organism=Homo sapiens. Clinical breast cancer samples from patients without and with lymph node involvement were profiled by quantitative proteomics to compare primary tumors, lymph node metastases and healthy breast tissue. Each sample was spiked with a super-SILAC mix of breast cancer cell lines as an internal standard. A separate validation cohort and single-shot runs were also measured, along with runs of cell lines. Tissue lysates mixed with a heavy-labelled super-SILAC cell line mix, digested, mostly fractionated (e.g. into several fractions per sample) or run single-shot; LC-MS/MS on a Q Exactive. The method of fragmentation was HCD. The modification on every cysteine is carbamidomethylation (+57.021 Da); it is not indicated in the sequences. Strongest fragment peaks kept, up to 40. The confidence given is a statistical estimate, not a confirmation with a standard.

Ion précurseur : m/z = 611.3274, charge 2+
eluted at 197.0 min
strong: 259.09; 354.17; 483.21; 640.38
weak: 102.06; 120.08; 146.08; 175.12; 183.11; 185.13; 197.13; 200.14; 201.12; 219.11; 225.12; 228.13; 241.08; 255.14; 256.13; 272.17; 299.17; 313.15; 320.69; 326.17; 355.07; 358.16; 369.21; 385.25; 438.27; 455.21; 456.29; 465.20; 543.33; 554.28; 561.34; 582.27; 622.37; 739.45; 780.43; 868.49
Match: (pyro)-QLEEVPSALPR (prob. 99%)
Calculated mass: 1220.6401 Da; Share of listed intensity explained: 80%; Cleavages seen: 9 of 10; Protein: Prolargin (PRELP, P51888); Location: 161-171; Taxon: Homo sapiens; Neutral mass: 1220.640 Da; Order not shown by the fragments: Q1-L2
Marked peaks: E immonium (102.06), y1 (175.12), internal-AL (185.13), a2 (197.13), b2 (225.12), internal-EE-H2O (241.08), y2-NH3 (255.14), internal-PSA (256.13), internal-EE (259.09), y2 (272.17), y6 2+ (320.69), a3 (326.17), b3 (354.17), internal-EEV (358.16), internal-PSAL (369.21), y3 (385.25), a4 (455.21), y4 (456.29), b4-H2O (465.20), b4 (483.21), y5 (543.33), a5 (554.28), b5 (582.27), y6-H2O (622.37), y6 (640.38), y7 (739.45), y8 (868.49)